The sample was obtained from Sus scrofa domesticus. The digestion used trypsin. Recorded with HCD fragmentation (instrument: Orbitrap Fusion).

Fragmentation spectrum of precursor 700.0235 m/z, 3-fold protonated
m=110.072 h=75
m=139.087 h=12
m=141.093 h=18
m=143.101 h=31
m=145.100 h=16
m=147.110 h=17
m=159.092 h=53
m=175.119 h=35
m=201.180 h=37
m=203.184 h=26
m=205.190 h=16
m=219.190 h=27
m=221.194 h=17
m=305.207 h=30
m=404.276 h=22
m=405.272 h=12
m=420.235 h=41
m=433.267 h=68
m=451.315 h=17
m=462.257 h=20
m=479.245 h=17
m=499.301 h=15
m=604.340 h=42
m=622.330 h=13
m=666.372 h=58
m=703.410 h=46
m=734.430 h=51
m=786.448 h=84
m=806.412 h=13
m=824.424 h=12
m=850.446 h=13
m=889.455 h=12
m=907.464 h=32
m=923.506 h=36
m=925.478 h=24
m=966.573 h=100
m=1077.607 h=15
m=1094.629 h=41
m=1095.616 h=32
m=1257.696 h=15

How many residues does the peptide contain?
Residues: 16.

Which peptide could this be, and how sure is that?
(itraq8)-DTTTTTWHM(ox)VSATVAR (99%)

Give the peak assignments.
110.072  imm H
159.092  imm W
175.119  y1
420.235  b1
499.301  y5-H2O
604.340  y6
622.330  b3
703.410  y7
786.448  y8-CH4SO
806.412  b5-H2O
824.424  b5
850.446  y8
907.464  b6-H2O
923.506  y9-CH4SO
925.478  b6

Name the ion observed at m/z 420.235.
You are looking at b1 at m/z 420.235, which corresponds to the first residue (D), charge 1+.

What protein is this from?
Titin (A0A480SN35), residues 19221 to 19236 (other genes whose proteins hold it: 19).

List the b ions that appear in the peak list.
b1, b3, b5 and b6.

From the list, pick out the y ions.
y1, y6, y7 and y8.